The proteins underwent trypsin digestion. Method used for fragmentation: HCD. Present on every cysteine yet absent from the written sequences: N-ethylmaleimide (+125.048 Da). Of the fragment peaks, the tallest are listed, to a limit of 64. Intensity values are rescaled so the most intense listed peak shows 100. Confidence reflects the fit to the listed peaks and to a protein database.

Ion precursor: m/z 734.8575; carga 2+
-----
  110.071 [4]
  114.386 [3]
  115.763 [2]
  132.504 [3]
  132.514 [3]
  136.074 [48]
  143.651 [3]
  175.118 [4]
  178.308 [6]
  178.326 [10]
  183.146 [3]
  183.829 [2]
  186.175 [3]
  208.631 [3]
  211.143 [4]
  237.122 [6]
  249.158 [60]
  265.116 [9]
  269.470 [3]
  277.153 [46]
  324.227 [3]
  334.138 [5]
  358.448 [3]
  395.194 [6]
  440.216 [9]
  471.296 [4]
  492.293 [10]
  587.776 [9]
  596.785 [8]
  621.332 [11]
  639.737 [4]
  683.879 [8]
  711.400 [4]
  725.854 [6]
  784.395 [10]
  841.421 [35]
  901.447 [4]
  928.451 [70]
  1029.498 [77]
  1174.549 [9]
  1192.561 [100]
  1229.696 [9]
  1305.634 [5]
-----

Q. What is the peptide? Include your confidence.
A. {"YLYTSGYEGFIR": "99%"}

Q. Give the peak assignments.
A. 136.074 immonium Y; 175.118 y1; 237.122 int(YT-CO); 249.158 a2; 265.116 int(YT); 277.153 b2; 334.138 int(EGF); 440.216 b3; 492.293 y4; 587.776 y10-H2O²⁺; 596.785 y10²⁺; 621.332 y5; 725.854 p-H2O²⁺; 784.395 y6; 841.421 y7; 928.451 y8; 1029.498 y9; 1174.549 y10-H2O; 1192.561 y10; 1305.634 y11

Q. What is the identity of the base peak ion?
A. m/z 1192.561 is labelled y10, which refers to the last 10 residues (YTSGYEGFIR), charge 1+.

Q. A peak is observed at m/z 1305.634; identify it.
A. The peak at m/z 1305.634 is y11: the last 11 residues (LYTSGYEGFIR), charge 1+.

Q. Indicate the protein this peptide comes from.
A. Uncharacterized protein (FGENESH: predicted gene_5.58, A0A0K3CDI3, Rhodotorula toruloides), residues 698 to 709; the same sequence is also encoded elsewhere (other genes: 2).

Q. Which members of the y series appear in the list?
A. y1, y4, y5, y6, y7, y8, y9, y10 and y11.